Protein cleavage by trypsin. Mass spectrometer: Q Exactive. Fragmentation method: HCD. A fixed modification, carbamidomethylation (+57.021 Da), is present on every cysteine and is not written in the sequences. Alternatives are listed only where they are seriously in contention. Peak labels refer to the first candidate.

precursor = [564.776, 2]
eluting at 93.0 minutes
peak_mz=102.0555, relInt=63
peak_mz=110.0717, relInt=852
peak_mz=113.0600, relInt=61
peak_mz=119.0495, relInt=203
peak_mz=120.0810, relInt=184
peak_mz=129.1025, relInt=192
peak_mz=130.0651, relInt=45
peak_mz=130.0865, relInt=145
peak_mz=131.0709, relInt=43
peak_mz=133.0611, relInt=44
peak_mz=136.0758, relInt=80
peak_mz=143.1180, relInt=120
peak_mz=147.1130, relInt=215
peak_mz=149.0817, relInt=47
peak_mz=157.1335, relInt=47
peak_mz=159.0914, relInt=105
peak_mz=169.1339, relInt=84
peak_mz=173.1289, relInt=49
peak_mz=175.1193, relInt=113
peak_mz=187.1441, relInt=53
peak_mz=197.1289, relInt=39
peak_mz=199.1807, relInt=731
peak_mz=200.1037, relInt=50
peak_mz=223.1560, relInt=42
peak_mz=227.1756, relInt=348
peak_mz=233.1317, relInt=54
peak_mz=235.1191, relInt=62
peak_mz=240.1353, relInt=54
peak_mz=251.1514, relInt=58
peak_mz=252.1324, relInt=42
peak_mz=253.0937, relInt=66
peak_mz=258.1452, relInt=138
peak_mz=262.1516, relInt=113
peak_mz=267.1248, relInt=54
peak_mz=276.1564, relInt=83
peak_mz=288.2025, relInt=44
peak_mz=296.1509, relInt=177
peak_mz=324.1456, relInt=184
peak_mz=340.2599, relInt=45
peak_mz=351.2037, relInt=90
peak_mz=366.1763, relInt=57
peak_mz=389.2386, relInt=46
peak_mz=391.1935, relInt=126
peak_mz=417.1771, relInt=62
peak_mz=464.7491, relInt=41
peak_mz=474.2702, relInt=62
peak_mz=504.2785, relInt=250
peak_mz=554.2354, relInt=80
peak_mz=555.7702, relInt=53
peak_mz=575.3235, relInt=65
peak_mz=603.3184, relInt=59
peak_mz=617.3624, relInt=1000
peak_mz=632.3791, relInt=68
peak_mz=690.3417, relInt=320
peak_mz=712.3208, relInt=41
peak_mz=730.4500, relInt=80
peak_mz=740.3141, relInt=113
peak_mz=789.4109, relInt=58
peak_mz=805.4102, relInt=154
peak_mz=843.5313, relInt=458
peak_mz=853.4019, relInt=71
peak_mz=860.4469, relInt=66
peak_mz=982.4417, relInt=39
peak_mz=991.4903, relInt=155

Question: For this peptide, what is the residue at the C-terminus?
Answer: Lysine, written K.

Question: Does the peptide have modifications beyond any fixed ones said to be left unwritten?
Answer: No, there is none to report.

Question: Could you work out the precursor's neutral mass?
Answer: Mass (neutral) 1127.537 Da, computed as (m/z − 1.00728) × 2.

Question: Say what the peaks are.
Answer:
147.1130 → y1 +K
276.1564 → y2 +E
389.2386 → y3 +L
575.3235 → y4 +W
805.4102 → y6 +TE
991.4903 → y7 +W
324.1456 → b2 +HW
554.2354 → b4 +TE
740.3141 → b5 +W
853.4019 → b6 +L
982.4417 → b7 +E
129.1025 → y1-H2O
130.0865 → y1-NH3
258.1452 → y2-H2O
296.1509 → a2
712.3208 → a5
555.7702 → parent-H2O++
417.1771 → WTE internal
102.0555 → immonium E
110.0717 → immonium H
159.0914 → immonium W

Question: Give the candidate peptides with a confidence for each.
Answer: HWTEWLEK (near certain)

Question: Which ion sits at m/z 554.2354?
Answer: m/z 554.2354, ion b4, the first 4 residues (HWTE), charge 1+.

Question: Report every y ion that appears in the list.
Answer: y1, y2, y3, y4, y6 and y7.

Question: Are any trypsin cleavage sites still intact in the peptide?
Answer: No, none.

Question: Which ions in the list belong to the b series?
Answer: b2, b4, b5, b6 and b7.